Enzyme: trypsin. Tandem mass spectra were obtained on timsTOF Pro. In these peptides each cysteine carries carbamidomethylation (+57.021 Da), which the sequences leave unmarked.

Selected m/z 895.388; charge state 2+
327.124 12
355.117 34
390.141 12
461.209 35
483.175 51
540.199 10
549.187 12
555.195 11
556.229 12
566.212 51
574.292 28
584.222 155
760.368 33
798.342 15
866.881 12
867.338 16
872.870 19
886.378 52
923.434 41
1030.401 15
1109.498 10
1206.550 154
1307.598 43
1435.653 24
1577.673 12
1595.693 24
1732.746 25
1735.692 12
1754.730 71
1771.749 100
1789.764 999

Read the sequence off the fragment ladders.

Precursor m/z 895.388 at 2+ works out to 1788.761 Da neutral mass.

y ions read from the C-terminal end; the starting point is water plus a proton (19.018):
y? 461.209: +442.191 = a gap (residues unknown)
y? 574.292: +113.083 = L/I
y? 760.368: +186.076 = W
y? 923.434: +163.066 = Y
y? 1109.498: +186.064 = maybe W, or A + D, or E + G; order not shown
y? 1206.550: +97.052 = P
y? 1307.598: +101.048 = T
y? 1435.653: +128.055 = Q
y? 1595.693: +160.040 = C(+57.02)
y? 1732.746: +137.053 = H
Gap from the last y ion to MH+: 57.02 = G

b ions in order from the N-terminus, measured from a proton (1.007):
b? 355.117: +354.110 = a gap (residues unknown)
b? 483.175: +128.058 = Q
b? 584.222: +101.047 = T
b? 867.338: +283.116 = maybe P + W; order not shown
b? 1030.401: +163.063 = Y

What the steps support is GHCQTP<gap 186.064>YWL<gap 442.191>; they leave the rest open. I and L are not distinguished.

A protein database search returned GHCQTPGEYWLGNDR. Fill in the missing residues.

GE weighs 186.064, for the gap of 186.064.
GNDR weighs 442.192, for the gap of 442.191.
Its calculated mass is 1788.764 Da, and the precursor gives 1788.761.

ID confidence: 0.99
Marked peaks: prec = 1789.764 | b5 = 584.222 | y10 = 1206.550 | prec-H2O^2 = 886.378 | b4 = 483.175 | b5-H2O = 566.212 | y11 = 1307.598 | y7 = 923.434 | y4 = 461.209 | b3 = 355.117 | y6 = 760.368 | y5 = 574.292 | y14 = 1732.746 | y12 = 1435.653 | y13 = 1595.693 | b8 = 867.338 | b9 = 1030.401 | y13^2 = 798.342 | a3 = 327.124 | y13-H2O = 1577.673 | CQT internal = 390.141 | y14^2 = 866.881 | a5 = 556.229 | y9 = 1109.498